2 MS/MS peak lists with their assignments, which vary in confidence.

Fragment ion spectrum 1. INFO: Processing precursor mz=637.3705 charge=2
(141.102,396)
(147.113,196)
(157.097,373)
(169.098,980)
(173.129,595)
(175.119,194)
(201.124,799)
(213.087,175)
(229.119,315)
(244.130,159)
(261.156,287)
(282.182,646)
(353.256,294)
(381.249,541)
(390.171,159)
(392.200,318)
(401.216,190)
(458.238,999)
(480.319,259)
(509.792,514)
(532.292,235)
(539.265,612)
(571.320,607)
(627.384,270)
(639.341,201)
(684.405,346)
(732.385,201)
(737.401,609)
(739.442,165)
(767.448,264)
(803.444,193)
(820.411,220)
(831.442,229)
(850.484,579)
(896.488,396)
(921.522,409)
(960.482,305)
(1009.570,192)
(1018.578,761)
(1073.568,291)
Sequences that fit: {"VGVPALVVFMNK": 0.99}
Chemical formula: C60H100N14O14S; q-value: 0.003; Specificity: one end was not made by the enzyme
Annotation: y1 (147.113), b2 (157.097), y2-NH3 (244.130), y2 (261.156), int. PAL (282.182), int. VPAL (381.249), y3 (392.200), int. PALVV (480.319), y9 2+ (509.792), y4 (539.265), int. PALVVF (627.384), y6 (737.401), y7 (850.484), y8 (921.522), y9 (1018.578)

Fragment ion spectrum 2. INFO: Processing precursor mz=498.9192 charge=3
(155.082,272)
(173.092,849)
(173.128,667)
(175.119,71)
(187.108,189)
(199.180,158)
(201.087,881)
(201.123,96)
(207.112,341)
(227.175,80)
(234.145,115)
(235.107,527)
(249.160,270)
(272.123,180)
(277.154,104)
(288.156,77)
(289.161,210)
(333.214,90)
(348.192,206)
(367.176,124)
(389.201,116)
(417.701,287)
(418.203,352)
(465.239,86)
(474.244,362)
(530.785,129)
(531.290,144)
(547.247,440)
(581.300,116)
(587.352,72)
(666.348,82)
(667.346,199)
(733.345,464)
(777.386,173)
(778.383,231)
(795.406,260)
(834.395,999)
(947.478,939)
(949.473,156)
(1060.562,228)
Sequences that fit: {"AEAYILTK(cm)EEGGR": 0.75, "something else": 0.25}
Annotation: a2 (173.092), y1 (175.119), int. IL-CO (199.180), b2 (201.087), int. AY-CO (207.112), int. IL (227.175), int. AY (235.107), int. YI-CO (249.160), b3 (272.123), int. YI (277.154), int. TK(cm) (288.156), y3 (289.161), int. AYI (348.192), y6 2+ (367.176), y7 2+ (417.701), y4 (418.203), y8-H2O 2+ (465.239), y8 2+ (474.244), y9 2+ (530.785), y9 2+ isotope (531.290), y5 (547.247), y6 (733.345), y7 (834.395), y8 (947.478), y9 (1060.562)

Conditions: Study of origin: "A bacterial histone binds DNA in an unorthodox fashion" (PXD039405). Digestion: trypsin. Peptide fragmentation: HCD.